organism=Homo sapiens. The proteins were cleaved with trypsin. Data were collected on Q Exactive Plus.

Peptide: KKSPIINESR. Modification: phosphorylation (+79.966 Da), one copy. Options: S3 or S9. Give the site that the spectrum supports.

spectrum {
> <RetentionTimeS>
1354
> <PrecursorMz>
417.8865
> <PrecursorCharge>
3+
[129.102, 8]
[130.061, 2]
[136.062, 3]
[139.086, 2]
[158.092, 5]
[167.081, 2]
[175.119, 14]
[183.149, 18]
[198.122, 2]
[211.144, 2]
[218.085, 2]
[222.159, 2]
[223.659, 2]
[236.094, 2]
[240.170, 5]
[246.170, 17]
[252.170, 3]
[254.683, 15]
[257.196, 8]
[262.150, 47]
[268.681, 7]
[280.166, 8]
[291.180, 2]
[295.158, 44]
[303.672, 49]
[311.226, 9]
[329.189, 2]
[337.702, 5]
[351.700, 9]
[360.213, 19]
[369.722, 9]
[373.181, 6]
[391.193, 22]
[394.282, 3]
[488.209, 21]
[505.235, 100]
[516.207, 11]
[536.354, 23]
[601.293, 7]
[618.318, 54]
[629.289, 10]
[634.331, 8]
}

Answer: S3 (KKS(ph)PIINESR). The site that agrees with y2 at 262.150, y4 at 505.235 and y5 at 618.318 is S3 and not S9.

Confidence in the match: high, 99%
Annotation:
129.10,b2(2+)
158.09,y1-NH3
175.12,y1
183.15,internal-PI-CO
211.14,internal-PI
240.17,b2-NH3
257.20,b2
262.15,y2
268.68,b5-H3PO4(2+)
373.18,y3-H2O
391.19,y3
488.21,y4-NH3
505.24,y4
536.35,b5-H3PO4
601.29,y5-NH3
618.32,y5
634.33,b5